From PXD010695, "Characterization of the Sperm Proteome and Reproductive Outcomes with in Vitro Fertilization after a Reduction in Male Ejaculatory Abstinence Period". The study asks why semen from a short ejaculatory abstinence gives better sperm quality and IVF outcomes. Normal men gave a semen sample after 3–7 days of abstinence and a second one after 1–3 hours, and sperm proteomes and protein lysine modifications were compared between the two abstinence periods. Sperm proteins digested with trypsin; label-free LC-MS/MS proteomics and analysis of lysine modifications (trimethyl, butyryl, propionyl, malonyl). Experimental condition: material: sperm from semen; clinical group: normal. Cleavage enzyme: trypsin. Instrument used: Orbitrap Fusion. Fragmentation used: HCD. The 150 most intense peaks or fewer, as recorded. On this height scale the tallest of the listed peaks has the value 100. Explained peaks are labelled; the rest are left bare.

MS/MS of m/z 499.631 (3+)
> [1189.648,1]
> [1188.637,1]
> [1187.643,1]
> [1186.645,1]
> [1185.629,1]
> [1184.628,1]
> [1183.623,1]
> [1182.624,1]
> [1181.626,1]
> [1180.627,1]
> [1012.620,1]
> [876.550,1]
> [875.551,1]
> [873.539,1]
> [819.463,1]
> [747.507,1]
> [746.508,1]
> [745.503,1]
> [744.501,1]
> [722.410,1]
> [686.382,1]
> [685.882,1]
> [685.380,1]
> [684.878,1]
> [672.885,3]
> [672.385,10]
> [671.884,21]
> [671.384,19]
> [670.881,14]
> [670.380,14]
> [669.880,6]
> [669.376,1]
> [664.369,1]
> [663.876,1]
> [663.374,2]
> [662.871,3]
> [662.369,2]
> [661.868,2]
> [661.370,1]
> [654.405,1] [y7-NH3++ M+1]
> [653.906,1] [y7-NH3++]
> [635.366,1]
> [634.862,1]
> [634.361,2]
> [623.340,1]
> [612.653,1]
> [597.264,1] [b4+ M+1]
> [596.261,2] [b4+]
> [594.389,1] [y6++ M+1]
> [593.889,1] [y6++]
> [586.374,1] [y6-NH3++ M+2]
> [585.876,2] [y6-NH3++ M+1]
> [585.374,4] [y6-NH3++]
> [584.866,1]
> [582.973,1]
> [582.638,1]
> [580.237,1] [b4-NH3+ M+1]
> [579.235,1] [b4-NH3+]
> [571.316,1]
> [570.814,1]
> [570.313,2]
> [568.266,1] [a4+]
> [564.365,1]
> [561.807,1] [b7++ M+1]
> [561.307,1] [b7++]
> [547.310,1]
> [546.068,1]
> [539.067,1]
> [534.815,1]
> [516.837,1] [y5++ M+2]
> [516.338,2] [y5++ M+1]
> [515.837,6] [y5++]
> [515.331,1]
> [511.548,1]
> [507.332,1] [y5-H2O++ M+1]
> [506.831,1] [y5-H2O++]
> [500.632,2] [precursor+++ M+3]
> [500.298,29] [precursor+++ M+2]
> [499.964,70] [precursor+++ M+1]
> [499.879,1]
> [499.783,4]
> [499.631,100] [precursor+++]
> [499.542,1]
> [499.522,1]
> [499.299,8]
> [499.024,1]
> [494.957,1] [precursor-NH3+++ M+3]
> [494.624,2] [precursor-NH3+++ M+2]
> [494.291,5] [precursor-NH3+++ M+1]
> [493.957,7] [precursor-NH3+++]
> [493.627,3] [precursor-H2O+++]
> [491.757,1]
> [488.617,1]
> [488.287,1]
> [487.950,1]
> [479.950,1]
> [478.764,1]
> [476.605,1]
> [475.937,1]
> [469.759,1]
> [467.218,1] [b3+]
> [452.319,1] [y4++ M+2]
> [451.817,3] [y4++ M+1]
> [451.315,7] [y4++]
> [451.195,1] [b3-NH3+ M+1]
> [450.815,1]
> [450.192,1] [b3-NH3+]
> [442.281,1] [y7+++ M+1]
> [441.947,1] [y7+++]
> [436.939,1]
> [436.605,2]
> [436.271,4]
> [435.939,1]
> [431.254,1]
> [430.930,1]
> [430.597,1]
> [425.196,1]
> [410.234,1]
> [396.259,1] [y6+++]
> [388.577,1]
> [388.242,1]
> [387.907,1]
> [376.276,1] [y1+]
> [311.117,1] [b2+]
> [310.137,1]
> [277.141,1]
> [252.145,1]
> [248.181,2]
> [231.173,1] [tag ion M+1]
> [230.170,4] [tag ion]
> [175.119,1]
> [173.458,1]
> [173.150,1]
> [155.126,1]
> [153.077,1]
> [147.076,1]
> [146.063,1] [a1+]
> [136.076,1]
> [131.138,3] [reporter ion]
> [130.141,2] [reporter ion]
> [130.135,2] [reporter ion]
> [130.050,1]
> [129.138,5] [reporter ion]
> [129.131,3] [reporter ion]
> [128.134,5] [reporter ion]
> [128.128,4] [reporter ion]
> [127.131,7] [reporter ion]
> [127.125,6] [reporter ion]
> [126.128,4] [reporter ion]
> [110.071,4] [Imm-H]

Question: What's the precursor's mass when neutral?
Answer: A neutral mass of 1495.871 Da follows from (m/z − 1.00728) × 3.

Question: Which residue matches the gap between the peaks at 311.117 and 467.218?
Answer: The distance between the peaks is 156.101, which fits the residue mass of arginine (R), 156.101.

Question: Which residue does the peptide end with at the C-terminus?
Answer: Residue: lysine (K).

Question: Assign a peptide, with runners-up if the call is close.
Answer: [+42.0106]-MHREPAK[+229.1629]K[+229.1629] (confidence 0.99)